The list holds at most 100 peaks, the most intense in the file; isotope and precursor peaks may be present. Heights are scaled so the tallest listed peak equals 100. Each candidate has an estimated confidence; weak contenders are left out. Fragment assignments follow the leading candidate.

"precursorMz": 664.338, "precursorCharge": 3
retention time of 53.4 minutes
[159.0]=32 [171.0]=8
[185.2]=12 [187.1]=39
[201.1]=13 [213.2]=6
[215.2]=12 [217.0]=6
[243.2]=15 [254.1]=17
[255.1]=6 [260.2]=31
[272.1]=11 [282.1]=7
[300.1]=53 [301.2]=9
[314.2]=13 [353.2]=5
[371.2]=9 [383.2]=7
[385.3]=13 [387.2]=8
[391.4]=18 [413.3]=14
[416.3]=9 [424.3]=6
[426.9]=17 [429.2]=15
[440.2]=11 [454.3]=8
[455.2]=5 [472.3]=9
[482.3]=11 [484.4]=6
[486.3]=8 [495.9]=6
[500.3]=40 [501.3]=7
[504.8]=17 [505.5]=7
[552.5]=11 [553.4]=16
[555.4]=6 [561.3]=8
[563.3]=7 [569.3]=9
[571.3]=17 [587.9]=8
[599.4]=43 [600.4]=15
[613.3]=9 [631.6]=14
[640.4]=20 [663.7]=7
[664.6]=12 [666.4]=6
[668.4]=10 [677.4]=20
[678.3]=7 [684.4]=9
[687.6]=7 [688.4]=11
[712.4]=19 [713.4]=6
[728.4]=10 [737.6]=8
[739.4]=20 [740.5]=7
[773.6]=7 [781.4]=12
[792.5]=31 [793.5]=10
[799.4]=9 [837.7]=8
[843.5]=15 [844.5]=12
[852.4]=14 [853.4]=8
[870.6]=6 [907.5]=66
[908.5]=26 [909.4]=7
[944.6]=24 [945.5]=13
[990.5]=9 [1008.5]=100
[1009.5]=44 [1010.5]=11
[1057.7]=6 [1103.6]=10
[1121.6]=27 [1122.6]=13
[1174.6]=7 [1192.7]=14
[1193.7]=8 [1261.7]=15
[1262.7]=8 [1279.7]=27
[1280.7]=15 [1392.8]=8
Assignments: 159.0 is a2, 187.1 is b2, 260.2 is y2, 272.1 is a3, 300.1 is b3, 416.3 is y4, 426.9 is b9-H2O^2+, 429.2 is b4, 454.3 is y8^2+, 482.3 is b5-H2O, 495.9 is y9-H2O^2+, 500.3 is b5, 501.3 is b5 M+1, 504.8 is y9^2+, 552.5 is y10-H2O^2+, 561.3 is y10^2+, 563.3 is y5, 571.3 is a6, 599.4 is b6, 640.4 is y12^2+, 677.4 is y6, 678.3 is y6 M+1, 684.4 is a7, 712.4 is b7, 713.4 is b7 M+1, 737.6 is y14-H2O^2+, 781.4 is b8-H2O, 792.5 is y7, 793.5 is y7 M+1, 799.4 is b8, 837.7 is y16-H2O^2+, 870.6 is b9, 907.5 is y8, 908.5 is y8 M+1, 990.5 is y9-H2O, 1008.5 is y9, 1009.5 is y9 M+1, 1103.6 is y10-H2O, 1121.6 is y10, 1122.6 is y10 M+1, 1174.6 is y11-H2O, 1192.7 is y11, 1193.7 is y11 M+1, 1261.7 is y12-H2O, 1262.7 is y12-H2O M+1, 1279.7 is y12, 1280.7 is y12 M+1, 1392.8 is y13
Peptide: DAIEAVISALTDDNM[+15.9949]GVIK
Posterior probability: 99%
Close rivals: none found
Elemental formula: C84H143N21O32S | Calculated monoisotopic mass: 1989.9929 Da | Matched intensity: 64% | Backbone bonds with an ion: 15 of 18 | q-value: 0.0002 | Protein: Acetate kinase (ackA, B8I447) | Protein's organism: Ruminiclostridium cellulolyticum | Residues the ladder does not order: D1-A2, G16-V17, I18-K19

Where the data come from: Recorded for this sample: organism: Ruminiclostridium cellulolyticum + Desulfovibrio vulgaris + Methanospirillum hungatei + Methanosaeta concilii; strain: H10 + Hildenborough + JF-1 + GP6; material: cells (quad-culture cell pellet); medium: modified VM medium with 10 g/L cellulose. Protease for the digest: trypsin. Instrument: LTQ Orbitrap Elite; fragmentation: HCD. Fragment masses are of low resolution, good to about 0.5 m/z.